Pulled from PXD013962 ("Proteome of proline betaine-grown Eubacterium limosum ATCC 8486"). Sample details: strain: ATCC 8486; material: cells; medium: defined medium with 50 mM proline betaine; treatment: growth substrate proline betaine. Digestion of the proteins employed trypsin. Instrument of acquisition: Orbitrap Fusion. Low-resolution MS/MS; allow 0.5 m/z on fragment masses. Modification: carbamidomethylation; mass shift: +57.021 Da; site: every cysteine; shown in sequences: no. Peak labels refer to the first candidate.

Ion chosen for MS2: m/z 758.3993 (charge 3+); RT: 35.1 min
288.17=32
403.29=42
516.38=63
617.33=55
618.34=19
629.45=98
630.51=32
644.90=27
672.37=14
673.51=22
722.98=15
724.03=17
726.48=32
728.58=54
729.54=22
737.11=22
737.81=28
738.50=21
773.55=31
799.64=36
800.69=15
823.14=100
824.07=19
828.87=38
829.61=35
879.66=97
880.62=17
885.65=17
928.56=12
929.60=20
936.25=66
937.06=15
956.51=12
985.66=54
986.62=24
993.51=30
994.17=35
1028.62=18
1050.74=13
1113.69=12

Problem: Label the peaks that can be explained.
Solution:
m/z 288.17: y2 +LR
m/z 403.29: y3 +D
m/z 516.38: y4 +I
m/z 629.45: y5 +I
m/z 728.58: y6 +V
m/z 799.64: y7 +A
m/z 928.56: y8 +E
m/z 985.66: y9 +G
m/z 1113.69: y10 +Q
m/z 724.03: y13++ +EGF
m/z 828.87: y15++ +PI
m/z 617.33: b5
m/z 956.51: b8 +PIE
m/z 644.90: b11++ +GFQ
m/z 673.51: b12++ +G
m/z 737.81: b13++ +E
m/z 773.55: b14++ +A
m/z 823.14: b15++ +V
m/z 879.66: b16++ +I
m/z 936.25: b17++ +I
m/z 993.51: b18++ +D
m/z 885.65: y16-H2O++
m/z 618.34: b5 isotope
m/z 630.51: y5 isotope
m/z 729.54: y6 isotope
m/z 800.69: y7 isotope
m/z 986.62: y9 isotope

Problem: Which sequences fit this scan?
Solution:
1. KIDEMPIEGFQGEAVIIDLR	near certain

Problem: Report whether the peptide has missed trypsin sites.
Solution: Total missed: 1 (after K1).

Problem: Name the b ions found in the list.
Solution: b5, b8, b11, b12, b13, b14, b15, b16, b17 and b18.

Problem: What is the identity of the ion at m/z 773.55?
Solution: m/z 773.55 is labelled b14++, which refers to the first 14 residues (KIDEMPIEGFQGEA), charge 2+.

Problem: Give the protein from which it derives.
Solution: Cyclase family protein (B2M23_14780, A0AAC9QVV9), residues 68 to 87.